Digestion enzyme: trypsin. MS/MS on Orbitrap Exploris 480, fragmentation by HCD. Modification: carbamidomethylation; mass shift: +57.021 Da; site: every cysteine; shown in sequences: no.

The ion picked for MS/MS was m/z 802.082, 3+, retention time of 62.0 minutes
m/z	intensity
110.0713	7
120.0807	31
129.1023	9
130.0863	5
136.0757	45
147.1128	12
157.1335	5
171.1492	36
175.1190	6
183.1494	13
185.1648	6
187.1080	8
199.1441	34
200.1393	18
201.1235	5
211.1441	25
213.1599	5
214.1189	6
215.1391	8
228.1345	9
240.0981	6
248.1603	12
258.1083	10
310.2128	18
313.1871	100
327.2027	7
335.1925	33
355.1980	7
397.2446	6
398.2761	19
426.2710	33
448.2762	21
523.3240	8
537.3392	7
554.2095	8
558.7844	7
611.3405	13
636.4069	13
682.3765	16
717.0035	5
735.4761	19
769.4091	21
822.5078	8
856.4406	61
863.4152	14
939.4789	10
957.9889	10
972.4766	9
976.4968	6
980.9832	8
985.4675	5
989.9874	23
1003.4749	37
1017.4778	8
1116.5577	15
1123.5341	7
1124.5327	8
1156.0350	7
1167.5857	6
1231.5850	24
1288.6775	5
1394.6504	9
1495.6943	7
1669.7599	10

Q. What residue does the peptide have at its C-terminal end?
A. K, that is, lysine.

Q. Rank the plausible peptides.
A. VVNLPLVSSTYDLM[Oxidation]SSAYLSTK (99%)

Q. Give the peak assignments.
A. 129.1023 (y1-H2O), 130.0863 (y1-NH3), 136.0757 (immonium Y), 147.1128 (y1), 171.1492 (a2), 183.1494 (internal-LP-CO), 185.1648 (internal-LV-CO), 187.1080 (internal-VS), 199.1441 (b2), 200.1393 (internal-NL-CO), 201.1235 (internal-LS), 211.1441 (internal-LP), 213.1599 (internal-LV), 214.1189 (internal-VN), 228.1345 (internal-NL), 248.1603 (y2), 310.2128 (internal-PLV), 313.1871 (b3), 327.2027 (internal-VNL), 335.1925 (y3), 397.2446 (internal-PLVS), 398.2761 (a4), 426.2710 (b4), 448.2762 (y4), 523.3240 (b5), 558.7844 (y10^2), 611.3405 (y5), 636.4069 (b6), 682.3765 (y6), 735.4761 (b7), 769.4091 (y7), 822.5078 (b8), 856.4406 (y8), 939.4789 (y9-CH4SO), 957.9889 (y18-CH4SO^2), 980.9832 (y18-H2O^2), 985.4675 (y9-H2O), 989.9874 (y18^2), 1003.4749 (y9), 1116.5577 (y10), 1167.5857 (y11-CH4SO), 1231.5850 (y11), 1288.6775 (b12), 1394.6504 (y12), 1495.6943 (y13), 1669.7599 (y15)

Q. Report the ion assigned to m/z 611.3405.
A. m/z 611.3405 is labelled y5, which refers to the last 5 residues (YLSTK), charge 1+.

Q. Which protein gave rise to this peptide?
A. Perilipin-2 (PLIN2, Q99541), residues 16 to 37.

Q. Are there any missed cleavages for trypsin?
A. No missed sites.